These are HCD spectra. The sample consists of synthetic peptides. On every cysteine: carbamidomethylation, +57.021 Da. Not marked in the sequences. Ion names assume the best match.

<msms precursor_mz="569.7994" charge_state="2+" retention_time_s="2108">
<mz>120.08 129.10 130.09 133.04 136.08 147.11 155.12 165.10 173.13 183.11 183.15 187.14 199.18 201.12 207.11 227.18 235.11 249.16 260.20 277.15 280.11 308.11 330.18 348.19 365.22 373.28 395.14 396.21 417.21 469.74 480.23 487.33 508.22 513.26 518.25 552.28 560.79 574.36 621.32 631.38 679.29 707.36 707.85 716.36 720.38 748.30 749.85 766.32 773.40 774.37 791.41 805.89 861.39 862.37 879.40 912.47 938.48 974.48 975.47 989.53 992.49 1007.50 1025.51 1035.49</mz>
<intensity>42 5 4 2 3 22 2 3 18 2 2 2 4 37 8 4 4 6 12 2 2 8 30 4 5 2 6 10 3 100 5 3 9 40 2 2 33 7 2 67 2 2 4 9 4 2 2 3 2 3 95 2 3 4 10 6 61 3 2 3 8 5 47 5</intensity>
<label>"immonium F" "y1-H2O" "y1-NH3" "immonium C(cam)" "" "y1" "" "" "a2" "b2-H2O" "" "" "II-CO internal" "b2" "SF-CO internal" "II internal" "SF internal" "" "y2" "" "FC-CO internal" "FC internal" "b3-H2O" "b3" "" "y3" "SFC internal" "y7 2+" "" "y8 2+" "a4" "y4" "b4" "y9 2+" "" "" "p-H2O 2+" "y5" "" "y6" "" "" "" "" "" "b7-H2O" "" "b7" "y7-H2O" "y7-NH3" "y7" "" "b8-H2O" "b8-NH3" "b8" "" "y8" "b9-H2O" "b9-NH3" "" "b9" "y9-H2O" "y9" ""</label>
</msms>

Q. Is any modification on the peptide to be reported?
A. None to report.

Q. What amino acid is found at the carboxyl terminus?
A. Lysine (K)

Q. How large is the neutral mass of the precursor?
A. That works out to 1137.584 Da: (m/z − 1.00728) × 2.

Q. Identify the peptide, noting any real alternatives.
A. LSFCGSNIIK
Estimated confidence: confident, 99%

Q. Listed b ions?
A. b2, b3, b4, b7, b8 and b9.

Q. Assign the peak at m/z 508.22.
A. The annotation at m/z 508.22 is b4, which stands for the first 4 residues (LSFC), charge 1+.